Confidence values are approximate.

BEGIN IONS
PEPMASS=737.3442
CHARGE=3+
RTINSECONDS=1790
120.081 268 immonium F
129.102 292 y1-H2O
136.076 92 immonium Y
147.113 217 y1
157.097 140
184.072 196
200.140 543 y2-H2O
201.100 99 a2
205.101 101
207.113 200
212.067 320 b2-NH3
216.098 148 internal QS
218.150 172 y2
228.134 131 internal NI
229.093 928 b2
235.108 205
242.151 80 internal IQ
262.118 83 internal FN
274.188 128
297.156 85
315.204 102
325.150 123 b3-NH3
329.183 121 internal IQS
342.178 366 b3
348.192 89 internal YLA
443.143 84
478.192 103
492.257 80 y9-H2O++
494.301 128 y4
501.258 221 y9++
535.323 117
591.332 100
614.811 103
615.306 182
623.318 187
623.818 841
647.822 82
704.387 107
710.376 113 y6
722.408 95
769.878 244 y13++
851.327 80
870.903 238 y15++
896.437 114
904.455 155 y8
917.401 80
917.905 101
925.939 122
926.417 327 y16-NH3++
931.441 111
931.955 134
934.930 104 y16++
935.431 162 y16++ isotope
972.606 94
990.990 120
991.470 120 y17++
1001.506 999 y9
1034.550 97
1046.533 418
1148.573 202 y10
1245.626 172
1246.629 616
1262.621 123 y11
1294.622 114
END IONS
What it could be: {"NNIQSDEFNFPGHTDYLAK": "99%"}
PTMs: none | Elemental formula: C98H140N26O33 | Mass error: +1.4 ppm | Bond coverage: 12 of 18 | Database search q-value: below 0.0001 | Taxon: Cellulophaga lytica | Observed mass: 2209.011 Da | Order not shown by the fragments: S5-D6, E7-F8, G12-H13, T14-D15, Y16-L17

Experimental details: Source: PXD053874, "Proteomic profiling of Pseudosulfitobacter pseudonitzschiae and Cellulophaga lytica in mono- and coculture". The study's record names Cellulophaga lytica and Pseudosulfitobacter pseudonitzschiae. Recorded for this sample: material: cells from agar colonies; medium: RMAR agar (1.2% agar). Protease: trypsin. The mass spectrometer used was Orbitrap Exploris 480, with HCD as the fragmentation method.